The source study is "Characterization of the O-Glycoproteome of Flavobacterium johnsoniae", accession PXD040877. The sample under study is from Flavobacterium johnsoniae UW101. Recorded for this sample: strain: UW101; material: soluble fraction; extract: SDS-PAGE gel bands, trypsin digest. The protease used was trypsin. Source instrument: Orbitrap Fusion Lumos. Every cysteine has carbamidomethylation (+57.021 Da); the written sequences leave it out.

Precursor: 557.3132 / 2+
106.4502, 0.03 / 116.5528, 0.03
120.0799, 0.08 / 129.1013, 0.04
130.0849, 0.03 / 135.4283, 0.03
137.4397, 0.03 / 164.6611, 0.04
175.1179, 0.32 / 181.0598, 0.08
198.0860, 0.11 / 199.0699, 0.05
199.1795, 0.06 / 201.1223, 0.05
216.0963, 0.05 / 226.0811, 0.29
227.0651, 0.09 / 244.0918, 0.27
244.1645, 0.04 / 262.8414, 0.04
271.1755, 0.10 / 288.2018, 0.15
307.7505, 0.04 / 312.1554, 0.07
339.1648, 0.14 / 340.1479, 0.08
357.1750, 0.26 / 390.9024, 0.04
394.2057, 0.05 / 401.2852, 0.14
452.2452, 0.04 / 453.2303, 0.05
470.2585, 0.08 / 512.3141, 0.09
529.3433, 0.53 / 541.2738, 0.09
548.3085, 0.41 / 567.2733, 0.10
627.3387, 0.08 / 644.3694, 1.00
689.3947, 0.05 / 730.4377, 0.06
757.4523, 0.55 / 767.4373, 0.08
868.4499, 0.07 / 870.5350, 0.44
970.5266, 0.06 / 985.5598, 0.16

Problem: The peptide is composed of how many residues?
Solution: 9 residues long.

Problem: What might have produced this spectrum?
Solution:
1. QDLIDQLLR (prob. 99%)

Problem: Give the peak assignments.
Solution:
644.37	y5
757.45	y6
529.34	y4
870.54	y7
548.31	precursor-H2O^2
175.12	y1
226.08	b2-H2O
244.09	b2
357.18	b3
985.56	y8
288.20	y2
401.29	y3
339.16	b3-H2O
567.27	b5-H2O
271.18	y2-NH3
512.31	y4-NH3
227.07	b2-NH3
470.26	b4
340.15	b3-NH3
627.34	y5-NH3
453.23	b4-NH3
216.10	a2
452.25	b4-H2O